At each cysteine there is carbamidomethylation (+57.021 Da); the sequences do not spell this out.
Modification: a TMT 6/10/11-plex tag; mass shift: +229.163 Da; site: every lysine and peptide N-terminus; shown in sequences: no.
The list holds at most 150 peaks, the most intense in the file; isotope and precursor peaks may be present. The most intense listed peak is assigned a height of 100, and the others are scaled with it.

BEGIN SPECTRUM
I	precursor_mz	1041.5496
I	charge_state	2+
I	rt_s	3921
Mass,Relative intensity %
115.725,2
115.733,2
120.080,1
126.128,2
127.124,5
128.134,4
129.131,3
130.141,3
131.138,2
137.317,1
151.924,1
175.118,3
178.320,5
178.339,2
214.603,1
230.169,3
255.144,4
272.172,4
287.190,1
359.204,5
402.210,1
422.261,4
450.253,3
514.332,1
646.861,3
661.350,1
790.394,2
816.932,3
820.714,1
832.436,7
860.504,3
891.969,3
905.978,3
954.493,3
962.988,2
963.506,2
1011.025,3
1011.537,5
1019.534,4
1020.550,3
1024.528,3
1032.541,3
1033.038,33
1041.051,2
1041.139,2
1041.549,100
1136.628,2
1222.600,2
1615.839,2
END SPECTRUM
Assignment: GYPNERFELLTNFPR (99%)
Mods: only the fixed ones
Chemical formula: C93[13C]4H145N24[15N]O26
Mass error: -2.4 ppm
Bond coverage: 9 of 14
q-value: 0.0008
Neutral mass: 2081.085 Da
Residues the ladder does not order: P3-N4, F7-E8, L9-N12
Peak assignments: 175.118 = y(1) | 272.172 = y(2) | 860.504 = y(7) | 1136.628 = y(9) | 646.861 = y(10)^2+ | 816.932 = y(13)^2+ | 287.190 = b(1) | 450.253 = b(2) | 661.350 = b(4) | 790.394 = b(5) | 1222.600 = b(8) | 832.436 = b(12)^2+ | 905.978 = b(13)^2+ | 954.493 = b(14)^2+ | 255.144 = y(2)-NH3 | 402.210 = y(3)-NH3 | 1615.839 = y(13)-NH3 | 422.261 = a(2) | 1032.541 = p-H2O^2+ | 1033.038 = p-NH3^2+ | 1041.549 = p^2+ | 120.080 = imm(F) | 230.169 = intact tag | 126.128 = reporter | 127.124 = reporter | 128.134 = reporter | 129.131 = reporter | 130.141 = reporter | 131.138 = reporter

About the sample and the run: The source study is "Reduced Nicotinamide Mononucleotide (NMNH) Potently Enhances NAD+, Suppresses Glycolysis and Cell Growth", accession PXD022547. The biological material was derived from Homo sapiens. The sample: material: cultured cells. The sample was digested using trypsin. Acquired on Orbitrap Fusion Lumos with HCD.